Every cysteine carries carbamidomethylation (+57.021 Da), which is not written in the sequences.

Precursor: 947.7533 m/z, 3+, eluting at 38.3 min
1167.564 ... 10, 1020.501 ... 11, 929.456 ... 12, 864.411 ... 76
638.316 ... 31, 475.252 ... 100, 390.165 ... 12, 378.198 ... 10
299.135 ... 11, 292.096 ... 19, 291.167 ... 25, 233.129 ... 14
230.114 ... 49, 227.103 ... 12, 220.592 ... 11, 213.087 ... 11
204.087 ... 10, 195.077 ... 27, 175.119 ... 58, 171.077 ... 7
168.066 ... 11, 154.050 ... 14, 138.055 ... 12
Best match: TQSM(+15.99)GLGSDGFTDSHHFGVPEYPSSGK
Match probability: 0.90
Modifications: oxidation on M4 | Formula: C122H177N33O44S | Precursor mass error: +1.2 ppm | Cleavages seen: 8 of 26 | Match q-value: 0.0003
What each peak is: 291.167 (y3), 378.198 (y4), 475.252 (y5), 638.316 (y6), 864.411 (y8), 1020.501 (y10), 1167.564 (y11), 230.114 (b2), 213.087 (b2-NH3), 299.135 (b3-H2O), 227.103 (internal PE), 292.096 (internal SM(+15.99)G), 390.165 (internal PEY)

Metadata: The sample was sourced from Equus caballus. Sample conditions: material: synovial fluid; health: healthy; collection: post mortem, abattoir; extract: ProteoMiner low-abundance protein enrichment, on-bead tryptic digest. The proteins underwent trypsin digestion. The spectra were recorded on Q Exactive.